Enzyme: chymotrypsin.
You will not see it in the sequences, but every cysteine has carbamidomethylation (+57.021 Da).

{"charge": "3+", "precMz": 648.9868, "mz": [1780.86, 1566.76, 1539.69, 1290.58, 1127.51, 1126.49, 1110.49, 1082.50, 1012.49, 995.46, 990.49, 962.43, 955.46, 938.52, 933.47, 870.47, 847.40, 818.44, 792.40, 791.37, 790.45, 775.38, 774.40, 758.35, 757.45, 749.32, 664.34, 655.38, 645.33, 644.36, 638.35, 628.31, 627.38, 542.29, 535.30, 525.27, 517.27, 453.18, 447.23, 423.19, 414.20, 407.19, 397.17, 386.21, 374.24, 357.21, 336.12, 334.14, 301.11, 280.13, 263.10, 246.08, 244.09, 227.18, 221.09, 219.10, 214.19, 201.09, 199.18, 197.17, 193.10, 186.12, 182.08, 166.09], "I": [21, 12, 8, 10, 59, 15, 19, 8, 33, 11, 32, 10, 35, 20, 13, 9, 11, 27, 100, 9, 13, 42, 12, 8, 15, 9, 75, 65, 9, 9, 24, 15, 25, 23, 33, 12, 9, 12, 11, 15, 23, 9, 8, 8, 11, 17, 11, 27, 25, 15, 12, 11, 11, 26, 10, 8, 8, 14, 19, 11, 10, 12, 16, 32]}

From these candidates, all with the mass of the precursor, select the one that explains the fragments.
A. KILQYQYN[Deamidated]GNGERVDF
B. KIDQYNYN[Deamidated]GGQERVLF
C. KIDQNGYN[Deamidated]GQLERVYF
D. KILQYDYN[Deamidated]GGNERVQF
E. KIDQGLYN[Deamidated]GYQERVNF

E, which is KIDQGLYN[Deamidated]GYQERVNF. Matched b and y ions stand at 1 for A, 2 for B, 2 for C, 2 for D and 16 for E.

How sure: firm, 99%
Interpreted peaks: y1 = 166.09, internal-GY-CO = 193.10, a2 = 214.19, internal-GY = 221.09, internal-DQ = 244.09, y2-NH3 = 263.10, y2 = 280.13, internal-DQG = 301.11, internal-YN[Deamidated]G = 336.12, b3 = 357.21, internal-IDQG = 414.20, b5-NH3 = 525.27, y4 = 535.30, b5 = 542.29, a6 = 627.38, b6-NH3 = 638.35, b6 = 655.38, y5 = 664.34, y6-H2O = 774.40, y6-NH3 = 775.38, a7 = 790.45, y6 = 792.40, b7 = 818.44, b8 = 933.47, y7 = 955.46, b9 = 990.49, y8-NH3 = 995.46, y8 = 1012.49, y9-NH3 = 1110.49, y9 = 1127.51, y10 = 1290.58, b13 = 1566.76